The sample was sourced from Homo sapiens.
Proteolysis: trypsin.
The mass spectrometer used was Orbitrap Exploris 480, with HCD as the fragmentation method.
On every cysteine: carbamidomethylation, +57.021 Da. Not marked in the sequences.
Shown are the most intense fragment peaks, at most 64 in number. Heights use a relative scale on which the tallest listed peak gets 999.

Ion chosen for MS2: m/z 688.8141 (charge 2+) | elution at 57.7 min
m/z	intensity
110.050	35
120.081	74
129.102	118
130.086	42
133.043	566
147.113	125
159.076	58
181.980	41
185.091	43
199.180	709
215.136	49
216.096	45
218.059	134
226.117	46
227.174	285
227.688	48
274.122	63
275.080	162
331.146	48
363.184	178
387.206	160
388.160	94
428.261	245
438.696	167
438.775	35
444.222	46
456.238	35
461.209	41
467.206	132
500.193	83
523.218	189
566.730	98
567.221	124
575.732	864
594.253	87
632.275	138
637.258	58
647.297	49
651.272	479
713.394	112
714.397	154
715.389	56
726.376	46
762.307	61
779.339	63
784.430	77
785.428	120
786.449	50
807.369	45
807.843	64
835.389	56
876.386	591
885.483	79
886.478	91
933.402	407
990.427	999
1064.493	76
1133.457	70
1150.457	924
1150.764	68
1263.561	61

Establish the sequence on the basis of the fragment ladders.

For precursor m/z 688.8141 and charge 2+: neutral mass 1375.614 Da.

y-ion ladder, read starting at the C-terminus, from H2O plus a proton (19.018):
y1 147.113: +128.095 = K
y3 363.184: +216.071 = possibly D + T, or E + S (order not shown)
y4 523.218: +160.034 = C(+57.02)
y5 594.253: +71.035 = A
y6 651.272: +57.019 = G
y7 779.339: +128.067 = Q
y8 876.386: +97.047 = P
y9 933.402: +57.016 = G
y10 990.427: +57.025 = G
y11 1150.457: +160.030 = C(+57.02)
The last y ion falls 226.16 short of MH+, which corresponds to perhaps L/I + L/I

Reading the b ions from the N-terminus, with a proton (1.007) as the start:
b2 227.174: +226.167 = perhaps L/I + L/I
b3 387.206: +160.032 = C(+57.02)
b4 444.222: +57.016 = G

These steps get as far as [gap 226.167]CGGPQGAC[gap 216.071]K, leaving the gaps open.

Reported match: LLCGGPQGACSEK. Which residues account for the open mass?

Gap 226.167 -> LL (226.168)
Gap 216.071 -> SE (216.075)
Total: 1375.622 Da calculated, 1375.614 Da from the precursor.

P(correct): 99%
Marked peaks:
147.113 y1+
363.184 y3+
523.218 y4+
594.253 y5+
651.272 y6+
779.339 y7+
876.386 y8+
438.696 y8++
933.402 y9+
467.206 y9++
990.427 y10+
1150.457 y11+
575.732 y11++
632.275 y12++
227.174 b2+
387.206 b3+
444.222 b4+
129.102 y1-H2O+
130.086 y1-NH3+
762.307 y7-NH3+
566.730 y11-H2O++
567.221 y11-NH3++
199.180 a2+
218.059 CG internal
226.117 PQ internal
274.122 LC internal
275.080 CGG internal
133.043 imm(C(cam))